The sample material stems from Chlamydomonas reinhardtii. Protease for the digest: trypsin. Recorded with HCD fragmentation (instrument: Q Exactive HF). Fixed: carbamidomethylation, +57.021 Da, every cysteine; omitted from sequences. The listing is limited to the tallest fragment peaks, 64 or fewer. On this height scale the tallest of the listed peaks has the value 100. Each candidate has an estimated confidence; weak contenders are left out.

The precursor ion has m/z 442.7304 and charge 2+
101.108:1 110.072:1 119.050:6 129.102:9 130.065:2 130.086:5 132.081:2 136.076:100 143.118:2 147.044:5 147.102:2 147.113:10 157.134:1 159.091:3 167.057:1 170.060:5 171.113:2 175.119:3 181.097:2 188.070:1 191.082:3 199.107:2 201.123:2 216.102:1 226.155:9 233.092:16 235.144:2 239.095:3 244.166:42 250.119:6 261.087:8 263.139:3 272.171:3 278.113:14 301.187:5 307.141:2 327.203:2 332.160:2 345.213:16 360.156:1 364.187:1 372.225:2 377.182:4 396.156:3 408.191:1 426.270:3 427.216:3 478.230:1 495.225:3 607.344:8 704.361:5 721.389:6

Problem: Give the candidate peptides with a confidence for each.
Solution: YNYVTPK, 0.99

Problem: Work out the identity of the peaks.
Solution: 101.108 is imm. K; 129.102 is y1-18; 130.086 is y1-17; 136.076 is imm. Y; 147.113 is y1; 171.113 is internal TP-28; 181.097 is internal TP-18; 199.107 is internal TP; 201.123 is internal VT; 226.155 is y2-18; 235.144 is internal YV-28; 244.166 is y2; 250.119 is a2; 261.087 is b2-17; 263.139 is internal YV; 278.113 is b2; 327.203 is y3-18; 345.213 is y3; 364.187 is internal YVT; 377.182 is internal NYV; 426.270 is y4-18; 478.230 is internal NYVT; 607.344 is y5; 704.361 is y6-17; 721.389 is y6

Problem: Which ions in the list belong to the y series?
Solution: y1, y2, y3, y5 and y6.

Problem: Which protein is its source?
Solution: Dynein-1-alpha heavy chain, flagellar inner arm I1 complex (DHC1, Q9SMH3), residues 3155 to 3161 (not unique: other genes encoding it, 1).

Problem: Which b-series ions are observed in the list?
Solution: b2.